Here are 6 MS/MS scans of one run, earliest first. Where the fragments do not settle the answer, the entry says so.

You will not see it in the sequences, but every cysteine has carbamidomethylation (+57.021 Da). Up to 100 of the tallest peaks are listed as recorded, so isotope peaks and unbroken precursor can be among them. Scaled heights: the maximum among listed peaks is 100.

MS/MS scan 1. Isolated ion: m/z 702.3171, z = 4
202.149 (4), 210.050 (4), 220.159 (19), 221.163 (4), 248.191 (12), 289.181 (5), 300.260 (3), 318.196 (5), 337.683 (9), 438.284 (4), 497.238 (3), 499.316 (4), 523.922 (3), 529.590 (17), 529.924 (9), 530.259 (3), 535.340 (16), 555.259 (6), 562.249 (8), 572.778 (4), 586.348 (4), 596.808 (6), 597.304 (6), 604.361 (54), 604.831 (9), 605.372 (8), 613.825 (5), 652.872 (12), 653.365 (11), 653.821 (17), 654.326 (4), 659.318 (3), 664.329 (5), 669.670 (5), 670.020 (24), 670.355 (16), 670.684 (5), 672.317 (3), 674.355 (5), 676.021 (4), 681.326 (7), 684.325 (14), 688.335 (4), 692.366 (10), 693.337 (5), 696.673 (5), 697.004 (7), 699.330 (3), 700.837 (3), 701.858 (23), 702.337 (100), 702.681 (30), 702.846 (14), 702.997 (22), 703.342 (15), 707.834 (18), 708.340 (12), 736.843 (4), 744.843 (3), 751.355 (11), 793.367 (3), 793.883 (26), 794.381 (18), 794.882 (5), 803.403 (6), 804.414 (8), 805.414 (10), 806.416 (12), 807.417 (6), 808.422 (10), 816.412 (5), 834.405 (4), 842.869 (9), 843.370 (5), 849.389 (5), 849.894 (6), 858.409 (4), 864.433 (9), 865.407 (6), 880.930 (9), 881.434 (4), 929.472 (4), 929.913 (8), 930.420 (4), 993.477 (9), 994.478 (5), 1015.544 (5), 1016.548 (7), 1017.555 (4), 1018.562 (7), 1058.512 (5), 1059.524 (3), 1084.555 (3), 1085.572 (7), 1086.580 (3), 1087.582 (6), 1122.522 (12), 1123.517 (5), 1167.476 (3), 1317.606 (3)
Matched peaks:
y2	318.196
b9^2+	497.238
y14^3+	562.249
b6	664.329
y12-98^2+	681.326
b7	751.355
y14-98^2+	793.883
y14-98^2+ 13C	794.381
y14-98^2+ 13C2	794.882
y14^2+	842.869
y14^2+ 13C	843.370
y15-98^2+	858.409
b8	864.433
b9-64	929.472
b9	993.477
b9 13C	994.478
b10	1122.522
b10 13C	1123.517
Peptide call: AR[Label:13C(6)]PM[Oxidation]EGSLEEPQETS[Phospho]HSGSDK[Label:2H(4)]EHR[Label:13C(6)]
Posterior probability: 30%
Alternatives: AR[Label:13C(6)]PM[Oxidation]EGSLEEPQETSHS[Phospho]GSDK[Label:2H(4)]EHR[Label:13C(6)], 20%; AR[Label:13C(6)]PM[Oxidation]EGSLEEPQET[Phospho]SHSGSDK[Label:2H(4)]EHR[Label:13C(6)], 20%; AR[Label:13C(6)]PM[Oxidation]EGSLEEPQETSHSGS[Phospho]DK[Label:2H(4)]EHR[Label:13C(6)], 15%

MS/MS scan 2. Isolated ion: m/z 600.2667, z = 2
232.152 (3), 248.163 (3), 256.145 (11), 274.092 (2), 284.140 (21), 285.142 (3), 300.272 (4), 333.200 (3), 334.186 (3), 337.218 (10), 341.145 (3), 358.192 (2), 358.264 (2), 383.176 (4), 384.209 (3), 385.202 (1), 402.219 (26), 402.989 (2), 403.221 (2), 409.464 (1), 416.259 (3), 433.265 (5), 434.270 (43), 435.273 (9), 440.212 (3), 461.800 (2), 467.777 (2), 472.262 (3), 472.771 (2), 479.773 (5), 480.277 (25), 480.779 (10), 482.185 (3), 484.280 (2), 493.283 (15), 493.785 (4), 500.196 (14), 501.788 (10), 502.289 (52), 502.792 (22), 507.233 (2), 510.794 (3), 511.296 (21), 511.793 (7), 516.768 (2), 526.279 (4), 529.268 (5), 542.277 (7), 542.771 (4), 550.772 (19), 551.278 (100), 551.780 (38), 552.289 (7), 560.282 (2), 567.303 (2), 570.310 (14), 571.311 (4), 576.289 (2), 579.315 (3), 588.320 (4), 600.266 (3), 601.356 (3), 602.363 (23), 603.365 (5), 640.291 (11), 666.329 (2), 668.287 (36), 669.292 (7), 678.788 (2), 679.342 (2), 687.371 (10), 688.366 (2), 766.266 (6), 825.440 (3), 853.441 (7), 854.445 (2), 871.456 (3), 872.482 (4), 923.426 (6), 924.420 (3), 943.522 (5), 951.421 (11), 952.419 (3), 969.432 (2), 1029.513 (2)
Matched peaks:
b2-98	232.152
internal-PW-28	256.145
internal-PW	284.140
internal-PW 13C	285.142
b3-98	333.200
y2	337.218
b7-98^2+	383.176
y3-18	416.259
y3	434.270
y3 13C	435.273
y8-98^2+	467.777
b4-98	500.196
y8^2+	516.768
parent-98^2+	551.278
parent-98^2+ 13C	551.780
parent^2+	600.266
y5	602.363
y5 13C	603.365
b6-98	668.287
b6-98 13C	669.292
b6	766.266
b8-98	951.421
b8-98 13C	952.419
Peptide call: S[Phospho]R[Label:13C(6)]TS[Phospho]PAPWK[Label:2H(4)]
Posterior probability: 95%
Alternatives: none
Calculated monoisotopic mass: 1198.5182 Da

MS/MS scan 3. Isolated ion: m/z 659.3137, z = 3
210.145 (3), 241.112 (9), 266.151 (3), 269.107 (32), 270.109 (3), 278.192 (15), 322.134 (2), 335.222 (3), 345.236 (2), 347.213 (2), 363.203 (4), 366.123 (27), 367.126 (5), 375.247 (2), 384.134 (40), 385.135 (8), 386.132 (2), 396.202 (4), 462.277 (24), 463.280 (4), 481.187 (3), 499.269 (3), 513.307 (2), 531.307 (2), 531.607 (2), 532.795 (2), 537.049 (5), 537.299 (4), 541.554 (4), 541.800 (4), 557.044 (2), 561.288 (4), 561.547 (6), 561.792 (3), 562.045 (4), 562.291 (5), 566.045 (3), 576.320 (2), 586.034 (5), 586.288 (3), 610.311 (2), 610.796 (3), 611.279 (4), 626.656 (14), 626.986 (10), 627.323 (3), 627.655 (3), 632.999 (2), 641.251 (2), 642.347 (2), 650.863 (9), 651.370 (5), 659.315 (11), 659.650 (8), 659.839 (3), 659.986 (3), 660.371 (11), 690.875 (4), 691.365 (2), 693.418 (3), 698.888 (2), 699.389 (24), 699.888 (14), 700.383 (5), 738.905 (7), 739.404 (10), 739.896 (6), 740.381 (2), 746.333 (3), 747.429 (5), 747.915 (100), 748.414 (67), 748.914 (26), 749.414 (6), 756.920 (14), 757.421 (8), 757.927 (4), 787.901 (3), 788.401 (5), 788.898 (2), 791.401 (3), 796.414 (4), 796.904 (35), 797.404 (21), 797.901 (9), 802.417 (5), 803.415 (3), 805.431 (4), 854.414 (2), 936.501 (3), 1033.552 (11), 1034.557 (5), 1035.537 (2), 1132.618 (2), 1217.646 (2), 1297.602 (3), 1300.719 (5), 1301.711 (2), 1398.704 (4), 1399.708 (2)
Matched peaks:
a2	241.112
y5-98^2+	266.151
b2	269.107
b2 13C	270.109
y2	278.192
y3-18	347.213
internal-PPPA	363.203
b3-18	366.123
b3-18 13C	367.126
b3	384.134
b3 13C	385.135
y6^2+	396.202
y4	462.277
y4 13C	463.280
b4	481.187
y14^3+	531.607
parent-98^3+	626.656
parent-98^3+ 13C	626.986
parent-98^3+ 13C2	627.323
parent-98^3+ 13C3	627.655
y12-98^2+	650.863
y12-98^2+ 13C	651.370
parent^3+	659.315
parent^3+ 13C	659.650
parent^3+ 13C2	659.986
y6-98	693.418
y13-98^2+	699.389
y13-98^2+ 13C	699.888
y13-98^2+ 13C2	700.383
b7	746.333
y14-98^2+	747.915
y14-98^2+ 13C	748.414
y14-98^2+ 13C2	748.914
y14-98^2+ 13C3	749.414
y14-18^2+	787.901
y14-18^2+ 13C	788.401
y14-18^2+ 13C2	788.898
y6	791.401
y14^2+	796.904
y14^2+ 13C	797.404
y14^2+ 13C2	797.901
y15-98^2+	805.431
y15^2+	854.414
y8-98	936.501
y10-98	1132.618
y12-98	1300.719
y12	1398.704
y12 13C	1399.708
Peptide call: HMDPPPAPVQDR[Label:13C(6)]S[Phospho]PSPR[Label:13C(6)]
Posterior probability: 90%
Alternatives: HMDPPPAPVQDR[Label:13C(6)]SPS[Phospho]PR[Label:13C(6)], 10%
Calculated monoisotopic mass: 1974.9174 Da

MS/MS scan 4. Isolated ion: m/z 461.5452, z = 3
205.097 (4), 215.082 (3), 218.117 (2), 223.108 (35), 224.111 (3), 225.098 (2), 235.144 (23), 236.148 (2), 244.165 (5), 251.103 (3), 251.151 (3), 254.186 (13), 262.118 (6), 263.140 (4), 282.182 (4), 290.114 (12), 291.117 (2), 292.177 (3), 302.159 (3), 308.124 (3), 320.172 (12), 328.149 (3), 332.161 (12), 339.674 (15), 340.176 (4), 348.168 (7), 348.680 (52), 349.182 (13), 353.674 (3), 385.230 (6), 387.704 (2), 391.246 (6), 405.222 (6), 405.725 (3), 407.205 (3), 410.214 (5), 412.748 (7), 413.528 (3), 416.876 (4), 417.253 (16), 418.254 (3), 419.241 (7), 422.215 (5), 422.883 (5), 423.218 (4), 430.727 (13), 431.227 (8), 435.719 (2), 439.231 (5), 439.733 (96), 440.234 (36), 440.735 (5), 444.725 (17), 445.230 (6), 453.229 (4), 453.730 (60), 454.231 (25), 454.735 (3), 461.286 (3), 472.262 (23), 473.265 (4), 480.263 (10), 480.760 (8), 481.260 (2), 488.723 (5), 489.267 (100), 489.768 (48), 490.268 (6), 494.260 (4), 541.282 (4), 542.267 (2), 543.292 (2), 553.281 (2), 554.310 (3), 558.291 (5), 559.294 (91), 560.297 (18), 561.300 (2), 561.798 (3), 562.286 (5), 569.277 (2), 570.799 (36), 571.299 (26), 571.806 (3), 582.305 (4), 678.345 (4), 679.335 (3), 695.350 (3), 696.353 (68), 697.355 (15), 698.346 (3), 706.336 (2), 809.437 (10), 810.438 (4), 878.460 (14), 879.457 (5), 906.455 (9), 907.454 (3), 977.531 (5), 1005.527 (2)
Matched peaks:
internal-GF	205.097
internal-SY-28	223.108
internal-SY-28 13C	224.111
internal-HS	225.098
internal-YV-28	235.144
internal-YV-28 13C	236.148
internal-SY	251.103
internal-IH	251.151
internal-YV	263.140
b3-18	290.114
b3-18 13C	291.117
b3	308.124
y6-18^2+	339.674
y6-18^2+ 13C	340.176
y6^2+	348.680
y6^2+ 13C	349.182
y3	385.230
y7^2+	405.222
y7^2+ 13C	405.725
y10^3+	413.528
y8-98^2+	439.733
y8-98^2+ 13C	440.234
y8-98^2+ 13C2	440.735
y4	472.262
y4 13C	473.265
y8^2+	488.723
y9-98^2+	489.267
y9-98^2+ 13C	489.768
y9-98^2+ 13C2	490.268
y5-18	541.282
y5-17	542.267
y5	559.294
y5 13C	560.297
y5 13C2	561.300
y10-98^2+	570.799
y10-98^2+ 13C	571.299
y10-98^2+ 13C2	571.806
y6-18	678.345
y6	696.353
y6 13C	697.355
y7	809.437
y7 13C	810.438
y8-98	878.460
y8-98 13C	879.457
y9-98	977.531
Peptide call: GSYVS[Phospho]IHSSGFR[Label:13C(6)]
Posterior probability: 99%
Alternatives: none
Calculated monoisotopic mass: 1381.6123 Da

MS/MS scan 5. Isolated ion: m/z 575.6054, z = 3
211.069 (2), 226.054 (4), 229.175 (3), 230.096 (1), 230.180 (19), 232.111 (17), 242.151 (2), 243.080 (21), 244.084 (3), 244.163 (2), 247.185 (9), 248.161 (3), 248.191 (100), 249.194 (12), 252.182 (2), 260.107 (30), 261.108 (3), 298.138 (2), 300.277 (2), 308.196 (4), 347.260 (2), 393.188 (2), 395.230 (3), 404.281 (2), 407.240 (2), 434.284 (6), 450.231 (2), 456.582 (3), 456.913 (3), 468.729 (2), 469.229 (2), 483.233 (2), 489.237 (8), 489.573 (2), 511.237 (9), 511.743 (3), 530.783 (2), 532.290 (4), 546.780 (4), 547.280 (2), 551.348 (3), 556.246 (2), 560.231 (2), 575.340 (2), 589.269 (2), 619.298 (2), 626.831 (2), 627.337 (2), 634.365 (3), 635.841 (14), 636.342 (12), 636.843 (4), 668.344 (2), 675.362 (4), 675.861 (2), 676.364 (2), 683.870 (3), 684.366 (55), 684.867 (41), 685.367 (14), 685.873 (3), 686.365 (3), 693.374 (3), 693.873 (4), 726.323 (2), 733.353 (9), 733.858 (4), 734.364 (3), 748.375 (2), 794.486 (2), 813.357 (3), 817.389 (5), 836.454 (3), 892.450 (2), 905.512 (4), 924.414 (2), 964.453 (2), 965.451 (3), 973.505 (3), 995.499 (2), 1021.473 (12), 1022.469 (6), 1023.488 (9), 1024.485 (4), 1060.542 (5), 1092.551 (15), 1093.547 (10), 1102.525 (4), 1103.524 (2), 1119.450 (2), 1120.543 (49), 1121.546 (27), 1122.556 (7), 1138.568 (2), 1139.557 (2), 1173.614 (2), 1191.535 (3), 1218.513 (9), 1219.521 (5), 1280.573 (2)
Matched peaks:
y2-18	230.180
a2	232.111
y2	248.191
y2 13C	249.194
b2	260.107
b2 13C	261.108
internal-PPL	308.196
y3	347.260
internal-PPLS	395.230
y4	404.281
y13^3+	489.237
y13^3+ 13C	489.573
internal-PPLSH	532.290
y5	551.348
y12-98^2+	635.841
y12-98^2+ 13C	636.342
y12-98^2+ 13C2	636.843
y13-98^2+	684.366
y13-98^2+ 13C	684.867
y13-98^2+ 13C2	685.367
y13-98^2+ 13C3	685.873
y13^2+	733.353
y13^2+ 13C	733.858
y13^2+ 13C2	734.364
y9-98	973.505
y10-98	1060.542
y11-98	1173.614
b12-98	1280.573
Peptide call: VCPPLSHSES[Phospho]FGVPK[Label:2H(4)]
Posterior probability: 60%
Alternatives: VCPPLSHS[Phospho]ESFGVPK[Label:2H(4)], 30%; VCPPLS[Phospho]HSESFGVPK[Label:2H(4)], 10%

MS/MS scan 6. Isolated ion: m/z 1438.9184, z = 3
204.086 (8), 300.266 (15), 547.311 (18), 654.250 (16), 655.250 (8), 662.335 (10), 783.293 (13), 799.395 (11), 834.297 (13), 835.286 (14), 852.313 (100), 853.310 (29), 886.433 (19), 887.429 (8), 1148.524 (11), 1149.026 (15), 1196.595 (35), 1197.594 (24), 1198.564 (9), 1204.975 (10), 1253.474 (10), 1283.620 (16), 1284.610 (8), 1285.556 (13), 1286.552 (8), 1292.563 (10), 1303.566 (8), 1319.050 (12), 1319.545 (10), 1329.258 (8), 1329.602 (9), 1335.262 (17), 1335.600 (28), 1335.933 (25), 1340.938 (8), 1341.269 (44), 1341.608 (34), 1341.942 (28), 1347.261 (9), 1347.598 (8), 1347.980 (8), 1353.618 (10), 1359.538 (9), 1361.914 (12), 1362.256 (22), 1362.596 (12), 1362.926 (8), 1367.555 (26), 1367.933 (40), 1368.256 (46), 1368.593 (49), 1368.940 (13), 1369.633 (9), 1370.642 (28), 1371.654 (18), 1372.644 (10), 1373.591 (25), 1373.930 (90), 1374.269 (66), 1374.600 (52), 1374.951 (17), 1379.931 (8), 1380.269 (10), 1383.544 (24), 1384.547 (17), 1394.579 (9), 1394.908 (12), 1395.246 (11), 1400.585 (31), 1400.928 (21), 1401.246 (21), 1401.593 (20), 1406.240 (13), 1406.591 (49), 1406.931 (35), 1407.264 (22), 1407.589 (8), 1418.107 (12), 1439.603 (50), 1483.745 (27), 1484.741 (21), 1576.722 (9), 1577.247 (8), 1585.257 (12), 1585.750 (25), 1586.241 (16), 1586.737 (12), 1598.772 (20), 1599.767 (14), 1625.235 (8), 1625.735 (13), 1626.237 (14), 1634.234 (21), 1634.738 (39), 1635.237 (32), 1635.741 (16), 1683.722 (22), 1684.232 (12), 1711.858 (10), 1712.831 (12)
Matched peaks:
y5	547.311
b6	654.250
b6 13C	655.250
y6	662.335
b7	783.293
y7	799.395
b8-98	852.313
b8-98 13C	853.310
y8	886.433
y8 13C	887.429
y22-98^2+	1148.524
y22-98^2+ 13C	1149.026
y11	1196.595
y11 13C	1197.594
b23-98^2+	1253.474
y12	1283.620
y13-17	1353.618
y13	1370.642
y13 13C	1371.654
b12-98	1383.544
b12-98 13C	1384.547
y14	1483.745
y14 13C	1484.741
y15	1598.772
y15 13C	1599.767
y31-98^2+	1634.234
y31-98^2+ 13C	1634.738
y31-98^2+ 13C2	1635.237
y31-98^2+ 13C3	1635.741
y16	1711.858
Peptide call: NTADHDES[Phospho]PPRT[Phospho]PTGNAPS[Phospho]SESDIDISSPNVSHDESIAK
Posterior probability: 40%
Alternatives: NTADHDES[Phospho]PPRT[Phospho]PTGNAPSS[Phospho]ESDIDISSPNVSHDESIAK, 25%; NTADHDES[Phospho]PPRT[Phospho]PTGNAPSSES[Phospho]DIDISSPNVSHDESIAK, 20%; NTADHDES[Phospho]PPRTPT[Phospho]GNAPS[Phospho]SESDIDISSPNVSHDESIAK, 15%

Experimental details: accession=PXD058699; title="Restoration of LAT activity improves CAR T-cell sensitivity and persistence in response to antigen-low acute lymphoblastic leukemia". organism=Homo sapiens. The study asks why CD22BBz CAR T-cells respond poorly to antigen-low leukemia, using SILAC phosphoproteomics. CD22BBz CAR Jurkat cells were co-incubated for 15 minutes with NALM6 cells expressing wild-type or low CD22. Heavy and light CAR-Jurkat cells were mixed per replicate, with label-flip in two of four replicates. Sample details: strain: Jurkat (CD22BBz CAR clone) co-incubated with NALM6; material: cells; time: 15 min co-incubation; extract: phosphopeptides (TiO2 and Fe-NTA enrichment); fraction: high pH fraction 5. The peptides come from proteins digested with trypsin. Fragmentation by HCD; spectra measured on Q Exactive HF-X.